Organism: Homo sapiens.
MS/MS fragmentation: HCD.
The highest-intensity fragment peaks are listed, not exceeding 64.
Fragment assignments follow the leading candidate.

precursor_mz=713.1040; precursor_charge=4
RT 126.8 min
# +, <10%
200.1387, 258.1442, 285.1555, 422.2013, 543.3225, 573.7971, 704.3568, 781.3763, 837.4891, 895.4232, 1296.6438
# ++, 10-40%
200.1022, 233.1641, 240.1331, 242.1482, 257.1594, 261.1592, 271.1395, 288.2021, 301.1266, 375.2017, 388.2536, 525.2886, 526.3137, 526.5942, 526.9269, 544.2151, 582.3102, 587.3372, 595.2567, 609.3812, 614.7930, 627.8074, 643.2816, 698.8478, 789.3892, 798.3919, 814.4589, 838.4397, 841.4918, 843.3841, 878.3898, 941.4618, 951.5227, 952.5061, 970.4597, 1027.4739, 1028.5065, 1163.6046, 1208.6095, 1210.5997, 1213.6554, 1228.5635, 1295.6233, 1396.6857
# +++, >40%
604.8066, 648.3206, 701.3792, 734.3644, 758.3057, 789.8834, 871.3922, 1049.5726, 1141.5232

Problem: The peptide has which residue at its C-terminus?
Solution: The residue is lysine (K).

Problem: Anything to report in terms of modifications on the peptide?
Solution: Yes: carbamidomethylation on C17.

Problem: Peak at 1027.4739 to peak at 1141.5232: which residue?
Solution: The residue matching the gap of 114.0493 is asparagine (N), residue mass 114.0429.

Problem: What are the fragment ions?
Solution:
388.2536: y3 +LQK
701.3792: y6 +PTD
838.4397: y7 +H
951.5227: y8 +L
1208.6095: y10 +PC(+57.02)
604.8066: y10^2+
648.3206: y11^2+ +S
1396.6857: y12 +T
698.8478: y12^2+
734.3644: y13^2+ +A
798.3919: y14^2+ +Q
301.1266: b2 +YH
544.2151: b4 +NE
643.2816: b5 +V
758.3057: b6 +D
871.3922: b7 +I
970.4597: b8 +V
1027.4739: b9 +G
1141.5232: b10 +N
627.8074: b11^2+ +I
257.1594: y2-H2O
258.1442: y2-NH3
789.3892: y14-H2O^2+
789.8834: y14-NH3^2+
200.1022: internal QA
242.1482: internal IQ
271.1395: internal VGN
285.1555: internal GNI

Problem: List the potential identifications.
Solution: YHNEVDIVGNIQATSPC(+57.02)LHPTDLQK (confidence 99%)

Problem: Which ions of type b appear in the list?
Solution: b2, b4, b5, b6, b7, b8, b9, b10 and b11.

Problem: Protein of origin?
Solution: N-acylneuraminate cytidylyltransferase (CMAS, Q8NFW8), residues 132 to 156.